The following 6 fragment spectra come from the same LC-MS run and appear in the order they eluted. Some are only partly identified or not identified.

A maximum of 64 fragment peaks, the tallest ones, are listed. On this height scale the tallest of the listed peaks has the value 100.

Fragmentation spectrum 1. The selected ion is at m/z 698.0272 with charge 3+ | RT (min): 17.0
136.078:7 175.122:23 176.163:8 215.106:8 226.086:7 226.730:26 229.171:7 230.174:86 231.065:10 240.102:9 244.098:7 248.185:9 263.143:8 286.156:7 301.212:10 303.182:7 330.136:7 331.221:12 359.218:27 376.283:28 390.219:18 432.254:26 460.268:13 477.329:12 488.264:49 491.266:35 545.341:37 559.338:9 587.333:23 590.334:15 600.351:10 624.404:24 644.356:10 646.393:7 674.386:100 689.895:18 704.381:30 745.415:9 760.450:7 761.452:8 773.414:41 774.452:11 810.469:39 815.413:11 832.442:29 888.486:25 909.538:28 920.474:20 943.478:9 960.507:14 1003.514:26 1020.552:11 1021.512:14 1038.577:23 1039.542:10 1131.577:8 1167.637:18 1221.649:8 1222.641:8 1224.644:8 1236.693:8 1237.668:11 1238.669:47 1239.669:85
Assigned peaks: 175.12 [y1], 230.17 [intact tag], 286.16 [y2-NH3], 301.21 [b1], 303.18 [y2], 330.14 [int VDD], 390.22 [y3], 432.25 [b2], 491.27 [y4], 545.34 [b3], 590.33 [y5], 646.39 [a4], 674.39 [b4], 704.38 [y6], 815.41 [y7-NH3], 832.44 [y7], 888.49 [b6], 943.48 [y8-NH3], 960.51 [y8], 1003.51 [b7], 1131.58 [b8]
Likeliest peptide: (tmt)-AMLEVDDQQQNVTSQR at M+1 (confident, 99%)

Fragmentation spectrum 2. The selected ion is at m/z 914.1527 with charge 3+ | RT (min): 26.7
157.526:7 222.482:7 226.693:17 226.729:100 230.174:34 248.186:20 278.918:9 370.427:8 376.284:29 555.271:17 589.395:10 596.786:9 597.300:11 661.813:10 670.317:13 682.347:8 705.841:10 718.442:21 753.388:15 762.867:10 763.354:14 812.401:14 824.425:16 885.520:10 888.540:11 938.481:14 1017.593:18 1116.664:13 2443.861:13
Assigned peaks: 230.17 [intact tag], 376.28 [y1], 555.27 [b9²⁺], 589.40 [y3], 596.79 [b10-H2O²⁺], 661.81 [b11-NH3²⁺], 670.32 [b11²⁺], 682.35 [b4], 705.84 [b12²⁺], 718.44 [y4], 753.39 [b5], 762.87 [b13²⁺], 812.40 [b14²⁺], 824.43 [b6], 888.54 [y6], 938.48 [b7], 1017.59 [y7], 1116.66 [y8]
Likeliest peptide: (tmt)-DHEAAANGNTEANVVEAVENVK(tmt) at M+1 (confident, 98%)

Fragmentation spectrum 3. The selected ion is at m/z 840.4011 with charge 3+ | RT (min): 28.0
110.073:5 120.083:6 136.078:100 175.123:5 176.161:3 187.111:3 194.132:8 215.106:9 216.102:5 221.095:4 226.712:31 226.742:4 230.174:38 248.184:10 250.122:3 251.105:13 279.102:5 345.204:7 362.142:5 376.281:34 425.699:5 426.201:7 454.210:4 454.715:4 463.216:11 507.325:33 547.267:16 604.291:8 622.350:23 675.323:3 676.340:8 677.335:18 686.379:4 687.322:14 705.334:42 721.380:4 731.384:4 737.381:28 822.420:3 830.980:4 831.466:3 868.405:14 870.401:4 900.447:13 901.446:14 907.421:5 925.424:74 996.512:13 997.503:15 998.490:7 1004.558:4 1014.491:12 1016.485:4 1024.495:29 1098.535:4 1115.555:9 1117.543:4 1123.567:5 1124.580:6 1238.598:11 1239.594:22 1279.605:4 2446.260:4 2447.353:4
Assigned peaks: 136.08 [imm Y], 187.11 [int VD-CO], 215.11 [int VD], 216.10 [int TN], 221.10 [int YG], 230.17 [intact tag], 251.11 [int DY-CO], 279.10 [int DY], 345.20 [b1], 376.28 [y1], 507.33 [y2], 547.27 [b3], 604.29 [b4], 622.35 [y3], 677.34 [a5], 687.32 [b5-H2O], 705.33 [b5], 737.38 [y4], 868.41 [b6], 900.45 [y5], 901.45 [y5 13C], 907.42 [b7-H2O], 925.42 [b7], 996.51 [a8], 997.50 [a8 13C], 998.49 [a8 13C2], 1014.49 [y6], 1024.50 [b8], 1115.56 [y7], 1123.57 [b9], 1124.58 [b9 13C], 1238.60 [b10], 1239.59 [b10 13C]
Likeliest peptide: (tmt)-DSDGTYGVVDYTNYDDMK(tmt) at M+3 (probable, 95%)

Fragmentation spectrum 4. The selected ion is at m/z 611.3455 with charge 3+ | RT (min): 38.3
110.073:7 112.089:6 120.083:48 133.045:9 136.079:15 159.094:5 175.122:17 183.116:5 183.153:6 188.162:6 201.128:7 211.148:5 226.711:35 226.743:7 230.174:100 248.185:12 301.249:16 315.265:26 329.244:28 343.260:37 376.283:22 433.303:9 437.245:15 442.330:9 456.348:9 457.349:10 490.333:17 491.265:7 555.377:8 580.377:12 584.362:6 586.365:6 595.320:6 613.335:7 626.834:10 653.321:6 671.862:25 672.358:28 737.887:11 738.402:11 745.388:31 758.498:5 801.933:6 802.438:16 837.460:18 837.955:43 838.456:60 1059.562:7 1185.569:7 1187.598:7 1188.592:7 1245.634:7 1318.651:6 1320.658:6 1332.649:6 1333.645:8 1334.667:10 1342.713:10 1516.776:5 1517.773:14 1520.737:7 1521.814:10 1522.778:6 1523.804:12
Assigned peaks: 120.08 [imm F], 230.17 [intact tag], 315.27 [a1], 343.26 [b1], 376.28 [y1], 433.30 [y2], 437.25 [y6²⁺], 490.33 [b2], 580.38 [y3], 671.86 [y11²⁺], 672.36 [y11²⁺ 13C], 745.39 [y12²⁺], 802.44 [y5], 1059.56 [y8], 1245.63 [y10], 1342.71 [y11]
Likeliest peptide: (tmt)-IFPSVGEAAEFGK(tmt), carrying a sodium ion in place of a proton (+21.982 Da) at an undetermined site (probable, 90%)

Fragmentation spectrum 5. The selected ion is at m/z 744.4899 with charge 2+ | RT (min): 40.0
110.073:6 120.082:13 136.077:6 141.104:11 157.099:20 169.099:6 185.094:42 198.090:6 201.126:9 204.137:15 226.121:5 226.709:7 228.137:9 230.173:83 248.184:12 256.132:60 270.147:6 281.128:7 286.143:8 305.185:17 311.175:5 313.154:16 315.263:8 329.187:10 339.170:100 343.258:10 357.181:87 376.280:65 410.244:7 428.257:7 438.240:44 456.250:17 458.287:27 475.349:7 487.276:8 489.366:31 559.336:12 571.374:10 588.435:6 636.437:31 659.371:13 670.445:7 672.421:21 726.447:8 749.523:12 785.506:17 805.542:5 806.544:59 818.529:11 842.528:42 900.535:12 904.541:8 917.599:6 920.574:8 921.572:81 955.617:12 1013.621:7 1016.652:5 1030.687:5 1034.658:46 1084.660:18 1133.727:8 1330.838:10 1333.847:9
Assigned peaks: 230.17 [intact tag], 315.26 [a1], 343.26 [b1], 376.28 [y1], 458.29 [b2], 475.35 [y2], 571.37 [b3], 588.44 [y3], 670.45 [b4], 818.53 [y5], 900.54 [b6], 917.60 [y6], 1013.62 [b7], 1030.69 [y7]
Likeliest peptide: (tmt)-IN(deam)IVTEIVK(tmt) (probable, 90%)

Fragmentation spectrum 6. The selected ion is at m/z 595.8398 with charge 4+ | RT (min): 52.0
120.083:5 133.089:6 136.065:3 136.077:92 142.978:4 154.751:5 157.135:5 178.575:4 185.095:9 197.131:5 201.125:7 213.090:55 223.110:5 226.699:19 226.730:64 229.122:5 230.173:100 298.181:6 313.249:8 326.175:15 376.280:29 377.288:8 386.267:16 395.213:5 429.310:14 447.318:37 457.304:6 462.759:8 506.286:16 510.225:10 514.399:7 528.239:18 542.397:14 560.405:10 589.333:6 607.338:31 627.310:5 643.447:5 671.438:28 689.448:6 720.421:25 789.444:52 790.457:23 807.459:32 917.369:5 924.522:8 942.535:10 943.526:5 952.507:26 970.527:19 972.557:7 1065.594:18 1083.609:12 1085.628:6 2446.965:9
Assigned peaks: 120.08 [imm F], 136.08 [imm Y], 185.10 [int PD-CO], 201.13 [int LS], 213.09 [int PD], 229.12 [int DL], 230.17 [intact tag], 326.18 [int LPD], 376.28 [y1], 377.29 [y1 13C], 429.31 [y2-H2O], 447.32 [y2], 506.29 [b2], 510.23 [int PDLS(-h2o)D], 542.40 [y3-H2O], 560.41 [y3], 589.33 [b3-H2O], 607.34 [b3], 671.44 [y4-H2O], 689.45 [y4], 720.42 [b4], 789.44 [b5-H2O], 790.46 [b5-H2O 13C], 807.46 [b5], 942.54 [a6], 943.53 [a6 13C], 952.51 [b6-H2O], 970.53 [b6], 972.56 [y7], 1065.59 [b7-H2O], 1083.61 [b7]
Likeliest peptide: (tmt)-FETLSYLPDLS(-h2o)DVELAK(tmt) (possible, 45%); (tmt)-FETLSYLPDLSD(-h2o)VELAK(tmt) (unlikely, 25%); (tmt)-FETLSYLPD(-h2o)LSDVELAK(tmt) (unlikely, 10%); (tmt)-FETLSYLPDLSDVE(-h2o)LAK(tmt) (unlikely, 5%)
The peaks do not settle the modification site.

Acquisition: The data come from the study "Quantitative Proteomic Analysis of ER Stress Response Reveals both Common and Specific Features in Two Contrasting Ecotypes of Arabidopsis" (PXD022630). Species: Arabidopsis thaliana. Recorded for this sample: material: whole seedlings. For digestion, trypsin was used. Fragmentation: HCD; instrument: Q Exactive.